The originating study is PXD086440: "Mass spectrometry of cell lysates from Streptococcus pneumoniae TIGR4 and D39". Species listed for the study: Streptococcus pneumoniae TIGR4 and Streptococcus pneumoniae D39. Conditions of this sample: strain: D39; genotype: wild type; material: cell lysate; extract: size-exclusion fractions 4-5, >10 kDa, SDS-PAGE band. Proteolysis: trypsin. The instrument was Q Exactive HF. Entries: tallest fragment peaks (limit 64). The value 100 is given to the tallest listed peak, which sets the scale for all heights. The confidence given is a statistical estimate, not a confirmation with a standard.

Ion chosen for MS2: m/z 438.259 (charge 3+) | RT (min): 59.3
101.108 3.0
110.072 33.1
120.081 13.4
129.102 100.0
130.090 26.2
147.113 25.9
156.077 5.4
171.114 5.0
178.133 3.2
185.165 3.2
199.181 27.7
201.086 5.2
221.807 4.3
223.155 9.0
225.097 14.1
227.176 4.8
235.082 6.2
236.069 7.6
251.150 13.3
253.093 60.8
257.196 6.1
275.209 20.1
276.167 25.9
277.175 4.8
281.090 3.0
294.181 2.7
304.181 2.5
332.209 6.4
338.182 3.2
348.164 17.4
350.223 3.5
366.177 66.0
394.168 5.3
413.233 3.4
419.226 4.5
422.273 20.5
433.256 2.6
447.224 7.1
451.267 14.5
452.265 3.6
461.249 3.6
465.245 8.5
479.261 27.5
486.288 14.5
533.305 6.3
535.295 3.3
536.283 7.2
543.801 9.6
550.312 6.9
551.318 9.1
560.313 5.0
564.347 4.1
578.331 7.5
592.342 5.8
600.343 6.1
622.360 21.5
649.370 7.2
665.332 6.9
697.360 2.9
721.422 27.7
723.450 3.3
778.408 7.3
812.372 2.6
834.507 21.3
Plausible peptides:
1. IIDHLVAEFKK: high, 99%
Calculated monoisotopic mass: 1311.7551 Da
Intensity explained: 65%
Bonds covered: 10 of 10
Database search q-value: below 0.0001
From protein: Chaperone protein DnaK (dnaK, Q04LY0)
Protein's organism: Streptococcus pneumoniae
Observed mass: 1311.755 Da
Fragment annotation: imm(K) at 101.108, imm(H) at 110.072, imm(F) at 120.081, y1-H2O+ at 129.102, y1+ at 147.113, a2+ at 199.181, b2+ at 227.176, y2-H2O+ at 257.196, y2+ at 275.209, y4++ at 276.167, int. IDH at 366.177, y3+ at 422.273, int. VAEF at 447.224, a4+ at 451.267, b4-H2O+ at 461.249, int. DHLV at 465.245, b4+ at 479.261, y8++ at 486.288, y4-H2O+ at 533.305, y9++ at 543.801, y4+ at 551.318, a5+ at 564.347, b5+ at 592.342, y10++ at 600.343, y5+ at 622.360, y6+ at 721.422, y7+ at 834.507